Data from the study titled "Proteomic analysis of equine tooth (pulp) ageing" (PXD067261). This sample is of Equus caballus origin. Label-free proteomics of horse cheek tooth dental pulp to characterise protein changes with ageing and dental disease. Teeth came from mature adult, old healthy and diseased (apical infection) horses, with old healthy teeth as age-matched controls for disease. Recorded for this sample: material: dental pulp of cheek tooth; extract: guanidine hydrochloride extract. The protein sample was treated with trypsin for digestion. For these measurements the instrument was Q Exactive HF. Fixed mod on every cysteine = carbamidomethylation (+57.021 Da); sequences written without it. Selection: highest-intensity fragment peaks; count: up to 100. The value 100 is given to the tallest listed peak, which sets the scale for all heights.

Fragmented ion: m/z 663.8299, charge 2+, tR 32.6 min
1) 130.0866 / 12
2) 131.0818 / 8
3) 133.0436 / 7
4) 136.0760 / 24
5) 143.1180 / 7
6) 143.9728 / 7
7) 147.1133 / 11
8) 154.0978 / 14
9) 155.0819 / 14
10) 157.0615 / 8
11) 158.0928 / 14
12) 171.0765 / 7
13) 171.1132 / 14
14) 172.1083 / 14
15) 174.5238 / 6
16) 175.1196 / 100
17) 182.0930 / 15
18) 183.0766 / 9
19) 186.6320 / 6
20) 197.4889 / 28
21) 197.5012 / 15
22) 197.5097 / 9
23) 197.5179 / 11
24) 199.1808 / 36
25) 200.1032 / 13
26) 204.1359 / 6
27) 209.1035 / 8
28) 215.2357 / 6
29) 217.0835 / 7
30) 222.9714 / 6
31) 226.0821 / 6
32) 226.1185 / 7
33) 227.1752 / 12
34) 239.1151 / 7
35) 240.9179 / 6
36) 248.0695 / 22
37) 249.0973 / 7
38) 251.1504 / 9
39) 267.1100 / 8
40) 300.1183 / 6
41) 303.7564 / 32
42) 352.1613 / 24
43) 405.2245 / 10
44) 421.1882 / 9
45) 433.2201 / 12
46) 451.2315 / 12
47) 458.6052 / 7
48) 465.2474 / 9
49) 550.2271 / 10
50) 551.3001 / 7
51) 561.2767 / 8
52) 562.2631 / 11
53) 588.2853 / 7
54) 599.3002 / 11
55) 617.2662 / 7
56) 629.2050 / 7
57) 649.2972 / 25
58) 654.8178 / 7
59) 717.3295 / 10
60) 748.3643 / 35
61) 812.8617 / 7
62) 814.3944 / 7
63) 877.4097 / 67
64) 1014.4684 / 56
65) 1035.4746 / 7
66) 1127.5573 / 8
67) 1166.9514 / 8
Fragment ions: 158.0928 y1-NH3, 172.1083 a2, 175.1196 y1, 182.0930 b2-H2O, 183.0766 b2-NH3, 200.1032 b2, 239.1151 int. HE-CO, 249.0973 int. HE-H2O, 251.1504 int. LH, 267.1100 int. HE, 421.1882 y3, 433.2201 b4-NH3, 451.2315 int. ALHE, 465.2474 int. HEVV, 550.2271 y4, 561.2767 b5-H2O, 562.2631 b5-NH3, 649.2972 y5, 654.8178 prec-H2O 2+, 748.3643 y6, 877.4097 y7, 1014.4684 y8, 1127.5573 y9
Peptide matches: {"QALHEVVEMDR": "near certain, 99%"}
Mods: none; Monoisotopic mass: 1325.6398 Da; Error: +4.1 ppm; Bond coverage: 8 of 10; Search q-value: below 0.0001; Protein match: Alkaline phosphatase (ALPL, A0A3Q2GYF5); Residues: 432-442; Taxon: Equus caballus; Neutral mass: 1325.645 Da